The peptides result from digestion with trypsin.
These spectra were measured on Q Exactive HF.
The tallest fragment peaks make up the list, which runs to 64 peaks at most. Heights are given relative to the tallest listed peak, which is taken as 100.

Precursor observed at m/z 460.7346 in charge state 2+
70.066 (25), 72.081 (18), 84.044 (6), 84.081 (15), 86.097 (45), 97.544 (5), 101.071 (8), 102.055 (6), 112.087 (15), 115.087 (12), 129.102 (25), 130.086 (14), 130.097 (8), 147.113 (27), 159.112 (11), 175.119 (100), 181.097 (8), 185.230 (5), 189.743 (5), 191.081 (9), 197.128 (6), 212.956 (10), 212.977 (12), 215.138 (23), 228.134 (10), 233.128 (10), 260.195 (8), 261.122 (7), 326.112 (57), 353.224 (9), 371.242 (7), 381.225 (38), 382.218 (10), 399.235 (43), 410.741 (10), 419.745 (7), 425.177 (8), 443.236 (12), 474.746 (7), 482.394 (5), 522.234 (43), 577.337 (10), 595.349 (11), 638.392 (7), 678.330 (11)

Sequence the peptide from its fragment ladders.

Converting the precursor at m/z 460.7346 (2+) to neutral mass gives 919.455 Da.

For the y series, read from the C-terminus and start from water plus a proton (19.018):
y1 175.119: +156.101 = R
y2 326.112: +150.993 = C(+47.98)
y3 425.177: +99.065 = V
y4 522.234: +97.057 = P
y5 678.330: +156.096 = R
The whole peptide (MH+) lies 242.13 above the last y ion, matching a gap, perhaps E + L/I, or K + N

b ions: N-terminus first, starting mass one proton (1.007):
b? 399.235: +398.228 = residues not identified by this step
b? 595.349: +196.114 = a gap, perhaps P + V
Gap between the last b ion and the whole peptide (MH+, less water): 307.10 = residues not identified by this step

Combined: {242.13}RPVC[Trioxidation]R. These steps give only the mass of each gap.

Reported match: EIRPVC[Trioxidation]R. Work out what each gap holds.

Gap 242.13 -> EI (242.127)
Total: 919.455 Da calculated, 919.455 Da from the precursor.

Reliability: probable
Fragment ions:
70.07  imm(P)
72.08  imm(V)
84.04  imm(E-H2O)
86.10  imm(L/I)
102.06  a1
112.09  imm(R-NH3)
175.12  y1
197.13  internal-PV
215.14  a2
326.11  y2
371.24  a3
381.23  b3-H2O
399.24  b3
425.18  y3
522.23  y4
577.34  b5-H2O
595.35  b5
678.33  y5